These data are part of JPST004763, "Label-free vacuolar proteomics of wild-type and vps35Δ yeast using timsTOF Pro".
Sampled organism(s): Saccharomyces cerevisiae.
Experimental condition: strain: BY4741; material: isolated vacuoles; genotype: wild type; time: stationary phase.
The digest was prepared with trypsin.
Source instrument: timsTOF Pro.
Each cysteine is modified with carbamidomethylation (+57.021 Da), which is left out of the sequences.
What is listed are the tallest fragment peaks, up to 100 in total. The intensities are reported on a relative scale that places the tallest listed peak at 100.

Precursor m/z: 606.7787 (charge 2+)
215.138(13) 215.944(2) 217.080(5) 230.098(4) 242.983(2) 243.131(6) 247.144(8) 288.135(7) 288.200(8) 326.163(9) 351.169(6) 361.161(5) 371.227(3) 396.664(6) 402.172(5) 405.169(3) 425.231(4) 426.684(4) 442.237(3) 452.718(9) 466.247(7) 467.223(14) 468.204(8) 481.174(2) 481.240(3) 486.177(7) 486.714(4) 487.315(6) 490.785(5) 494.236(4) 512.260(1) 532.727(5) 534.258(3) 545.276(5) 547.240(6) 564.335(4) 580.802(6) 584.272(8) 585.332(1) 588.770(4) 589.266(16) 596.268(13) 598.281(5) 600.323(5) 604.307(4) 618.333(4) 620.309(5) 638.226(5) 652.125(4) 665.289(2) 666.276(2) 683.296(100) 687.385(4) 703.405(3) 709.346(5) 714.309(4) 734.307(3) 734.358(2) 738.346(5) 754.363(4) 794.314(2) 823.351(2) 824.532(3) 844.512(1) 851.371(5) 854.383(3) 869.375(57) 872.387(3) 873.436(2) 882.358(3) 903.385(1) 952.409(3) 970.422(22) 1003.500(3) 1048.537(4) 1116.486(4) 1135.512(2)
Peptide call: ELTWSEYER
Chance of being right: 99%
Modified residues: none
Elemental formula: C54H77N13O19
Error: -2.5 ppm
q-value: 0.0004
Precursor neutral mass: 1211.543 Da
Identified fragments: 215.138 = a2 | 217.080 = internal-SE | 243.131 = b2 | 288.135 = internal-TW | 467.223 = y3 | 596.268 = y4 | 665.289 = y5-H2O | 666.276 = y5-NH3 | 683.296 = y5 | 851.371 = y6-H2O | 869.375 = y6 | 952.409 = y7-H2O | 970.422 = y7